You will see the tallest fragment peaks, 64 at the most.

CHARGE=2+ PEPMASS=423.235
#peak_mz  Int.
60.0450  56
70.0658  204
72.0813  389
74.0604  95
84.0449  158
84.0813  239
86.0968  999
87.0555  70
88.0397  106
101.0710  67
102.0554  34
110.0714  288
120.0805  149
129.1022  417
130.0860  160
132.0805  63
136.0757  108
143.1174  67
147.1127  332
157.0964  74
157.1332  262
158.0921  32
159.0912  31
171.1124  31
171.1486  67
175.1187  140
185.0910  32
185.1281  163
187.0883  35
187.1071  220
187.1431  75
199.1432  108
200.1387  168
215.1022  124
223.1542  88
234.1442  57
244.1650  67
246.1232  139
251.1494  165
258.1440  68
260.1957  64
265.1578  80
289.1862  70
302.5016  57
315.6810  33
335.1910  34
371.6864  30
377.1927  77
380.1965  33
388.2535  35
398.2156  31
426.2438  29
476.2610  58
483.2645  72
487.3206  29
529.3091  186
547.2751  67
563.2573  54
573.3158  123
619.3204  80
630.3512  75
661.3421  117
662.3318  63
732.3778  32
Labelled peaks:
175.1187,y1
377.1927,y3
476.2610,y4
661.3421,y6
732.3778,y7
185.1281,b2
158.0921,y1-NH3
157.1332,a2
72.0813,imm(V)
86.0968,imm(L/I)
87.0555,imm(N)
Peptide: LANAVAMR (moderate, 80%)
Neutral mass: 844.455 Da

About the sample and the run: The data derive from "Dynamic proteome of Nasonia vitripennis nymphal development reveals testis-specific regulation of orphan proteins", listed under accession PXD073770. organism=Nasonia vitripennis. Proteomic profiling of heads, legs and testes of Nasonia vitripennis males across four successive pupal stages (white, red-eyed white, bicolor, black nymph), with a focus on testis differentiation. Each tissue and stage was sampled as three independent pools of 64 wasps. The protein sample was treated with trypsin for digestion. MS used: Q Exactive HF.